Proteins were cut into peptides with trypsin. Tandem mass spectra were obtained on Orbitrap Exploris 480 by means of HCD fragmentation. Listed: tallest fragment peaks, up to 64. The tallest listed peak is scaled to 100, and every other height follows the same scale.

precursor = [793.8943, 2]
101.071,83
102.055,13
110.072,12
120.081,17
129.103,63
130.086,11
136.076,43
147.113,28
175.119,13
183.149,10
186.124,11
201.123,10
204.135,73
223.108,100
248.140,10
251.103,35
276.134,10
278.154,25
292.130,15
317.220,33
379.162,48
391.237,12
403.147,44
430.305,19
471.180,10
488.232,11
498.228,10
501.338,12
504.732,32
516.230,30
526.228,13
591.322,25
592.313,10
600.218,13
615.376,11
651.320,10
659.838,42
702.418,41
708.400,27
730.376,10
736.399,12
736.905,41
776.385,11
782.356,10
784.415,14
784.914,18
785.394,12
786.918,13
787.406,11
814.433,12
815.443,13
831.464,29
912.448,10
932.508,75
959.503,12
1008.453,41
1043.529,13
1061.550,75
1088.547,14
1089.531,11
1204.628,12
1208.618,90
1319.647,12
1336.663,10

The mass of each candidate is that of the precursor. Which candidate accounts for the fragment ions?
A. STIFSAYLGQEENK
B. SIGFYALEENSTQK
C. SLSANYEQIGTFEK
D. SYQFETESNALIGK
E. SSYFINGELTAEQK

SYQFETESNALIGK, choice D. b and y ions that find a matching peak: 1 for A, 2 for B, 2 for C, 13 for D and 1 for E.

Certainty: 99%
Peaks accounted for:
- 101.071: imm. Q
- 102.055: imm. E
- 120.081: imm. F
- 129.103: y1-H2O
- 130.086: y1-NH3
- 136.076: imm. Y
- 147.113: y1
- 186.124: y2-H2O
- 204.135: y2
- 223.108: a2
- 248.140: internal QF-CO
- 251.103: b2
- 276.134: internal QF
- 292.130: internal YQ
- 317.220: y3
- 379.162: b3
- 430.305: y4
- 501.338: y5
- 526.228: b4
- 659.838: y12-H2O++
- 702.418: y7
- 814.433: y8-NH3
- 815.443: y8-NH3 isotope
- 831.464: y8
- 932.508: y9
- 1061.550: y10
- 1208.618: y11
- 1319.647: y12-NH3